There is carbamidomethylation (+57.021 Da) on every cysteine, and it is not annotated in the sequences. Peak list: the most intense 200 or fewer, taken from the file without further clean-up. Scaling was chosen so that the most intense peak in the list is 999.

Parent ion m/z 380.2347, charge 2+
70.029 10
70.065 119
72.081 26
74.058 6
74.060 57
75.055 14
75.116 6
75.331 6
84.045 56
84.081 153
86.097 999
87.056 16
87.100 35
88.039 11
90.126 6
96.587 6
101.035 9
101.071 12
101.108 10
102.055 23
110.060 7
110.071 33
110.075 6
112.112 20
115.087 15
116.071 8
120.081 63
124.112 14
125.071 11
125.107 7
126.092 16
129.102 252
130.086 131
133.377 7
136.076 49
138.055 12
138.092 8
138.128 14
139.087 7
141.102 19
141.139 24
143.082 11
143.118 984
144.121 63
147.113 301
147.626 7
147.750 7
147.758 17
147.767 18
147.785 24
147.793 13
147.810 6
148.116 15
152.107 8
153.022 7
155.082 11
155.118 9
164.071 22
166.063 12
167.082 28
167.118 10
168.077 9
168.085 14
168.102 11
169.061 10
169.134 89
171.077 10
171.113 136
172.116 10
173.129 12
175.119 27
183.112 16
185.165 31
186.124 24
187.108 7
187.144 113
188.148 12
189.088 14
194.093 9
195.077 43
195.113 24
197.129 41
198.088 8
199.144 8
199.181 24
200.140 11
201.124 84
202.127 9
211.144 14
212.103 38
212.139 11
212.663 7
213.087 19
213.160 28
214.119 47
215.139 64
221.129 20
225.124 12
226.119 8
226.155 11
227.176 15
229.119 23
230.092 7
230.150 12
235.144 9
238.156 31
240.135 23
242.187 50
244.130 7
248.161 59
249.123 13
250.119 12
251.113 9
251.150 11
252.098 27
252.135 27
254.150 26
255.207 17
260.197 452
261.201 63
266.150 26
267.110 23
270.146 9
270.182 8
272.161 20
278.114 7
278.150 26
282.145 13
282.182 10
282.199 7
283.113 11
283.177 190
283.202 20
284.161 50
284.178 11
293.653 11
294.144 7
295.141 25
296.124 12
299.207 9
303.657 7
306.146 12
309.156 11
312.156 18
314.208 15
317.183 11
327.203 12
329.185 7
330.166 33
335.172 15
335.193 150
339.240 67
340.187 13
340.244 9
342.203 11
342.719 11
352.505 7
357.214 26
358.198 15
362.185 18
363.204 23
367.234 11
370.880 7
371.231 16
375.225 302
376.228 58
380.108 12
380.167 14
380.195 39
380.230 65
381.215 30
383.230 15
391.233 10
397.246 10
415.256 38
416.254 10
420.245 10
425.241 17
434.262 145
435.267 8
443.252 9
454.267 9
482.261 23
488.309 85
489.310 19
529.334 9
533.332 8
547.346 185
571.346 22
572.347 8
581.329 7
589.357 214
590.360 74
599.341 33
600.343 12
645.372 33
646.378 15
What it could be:
- LGTLN(+0.98)IK: 99%
Precursor error: +1.4 ppm | Backbone bonds with an ion: 5 of 6 | Measured neutral mass: 758.455 Da
What each peak is: 74.060: imm. T | 84.081: imm. K-NH3 | 86.097: imm. L/I | 87.100: imm. L/I 13C | 101.108: imm. K | 129.102: y1-H2O | 130.086: y1-NH3 | 143.118: a2 | 144.121: a2 13C | 147.113: y1 | 171.113: b2 | 172.116: b2 13C | 187.144: internal-TL-CO | 188.148: internal-TL-CO 13C | 197.129: internal-TL-H2O | 201.124: internal-LN(+0.98)-CO | 202.127: internal-LN(+0.98)-CO 13C | 215.139: internal-TL | 229.119: internal-LN(+0.98) | 242.187: y2-H2O | 254.150: b3-H2O | 260.197: y2 | 261.201: y2 13C | 272.161: b3 | 312.156: internal-TLN(+0.98)-H2O | 330.166: internal-TLN(+0.98) | 342.203: internal-LN(+0.98)I | 357.214: y3-H2O | 358.198: y3-NH3 | 367.234: b4-H2O | 371.231: p-H2O++ | 375.225: y3 | 376.228: y3 13C | 380.230: p++ | 443.252: internal-TLN(+0.98)I | 482.261: b5-H2O | 488.309: y4 | 489.310: y4 13C | 571.346: y5-H2O | 572.347: y5-H2O 13C | 589.357: y5 | 590.360: y5 13C

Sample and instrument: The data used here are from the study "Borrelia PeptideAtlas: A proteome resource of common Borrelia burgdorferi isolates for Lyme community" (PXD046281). Source species: Borreliella burgdorferi. Recorded for this sample: run type: fraction series; strain: B31-5A4; extract: total proteome, high pH reversed-phase fractionation; fraction: fraction 13.